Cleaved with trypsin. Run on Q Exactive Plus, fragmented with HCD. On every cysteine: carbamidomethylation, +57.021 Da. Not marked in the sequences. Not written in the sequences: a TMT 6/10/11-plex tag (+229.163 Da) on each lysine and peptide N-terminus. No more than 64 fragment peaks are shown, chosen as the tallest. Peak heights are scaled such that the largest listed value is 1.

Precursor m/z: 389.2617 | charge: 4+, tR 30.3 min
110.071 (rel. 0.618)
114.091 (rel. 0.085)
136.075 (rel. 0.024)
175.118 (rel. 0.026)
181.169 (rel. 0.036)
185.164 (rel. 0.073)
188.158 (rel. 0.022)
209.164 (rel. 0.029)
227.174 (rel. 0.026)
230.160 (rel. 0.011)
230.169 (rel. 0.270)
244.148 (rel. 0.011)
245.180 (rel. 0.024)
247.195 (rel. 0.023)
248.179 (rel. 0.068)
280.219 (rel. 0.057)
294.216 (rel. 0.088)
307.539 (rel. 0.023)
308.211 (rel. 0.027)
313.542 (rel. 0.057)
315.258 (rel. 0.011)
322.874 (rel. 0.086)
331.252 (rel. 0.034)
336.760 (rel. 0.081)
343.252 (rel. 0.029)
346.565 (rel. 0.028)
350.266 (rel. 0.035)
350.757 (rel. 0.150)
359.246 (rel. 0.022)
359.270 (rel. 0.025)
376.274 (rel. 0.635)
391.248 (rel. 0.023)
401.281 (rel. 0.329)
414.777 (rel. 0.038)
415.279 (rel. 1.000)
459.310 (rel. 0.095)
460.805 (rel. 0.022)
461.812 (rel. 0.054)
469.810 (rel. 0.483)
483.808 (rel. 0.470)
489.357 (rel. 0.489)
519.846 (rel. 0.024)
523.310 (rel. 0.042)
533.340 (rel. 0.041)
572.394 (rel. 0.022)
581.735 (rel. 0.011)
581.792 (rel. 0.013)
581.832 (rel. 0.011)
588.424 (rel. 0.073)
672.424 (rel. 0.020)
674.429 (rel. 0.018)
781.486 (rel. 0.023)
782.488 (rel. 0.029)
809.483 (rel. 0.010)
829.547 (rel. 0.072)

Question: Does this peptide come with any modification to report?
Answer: The answer is no.

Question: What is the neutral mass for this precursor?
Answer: A neutral mass of 1553.018 Da follows from (m/z − 1.00728) × 4.

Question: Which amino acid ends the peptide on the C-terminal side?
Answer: Lysine, symbol K.

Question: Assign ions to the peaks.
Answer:
y1: 376.274
y2: 489.357
y2++: 245.180
y3: 588.424
b1++: 294.216
b2++: 350.757
b3: 829.547
b3++: 415.279
b4++: 483.808
b4+++: 322.874
b5++: 533.340
y1-NH3: 359.246
immonium H: 110.071
whole tag: 230.169

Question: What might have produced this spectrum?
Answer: KLEHVIK
Conf.: 0.99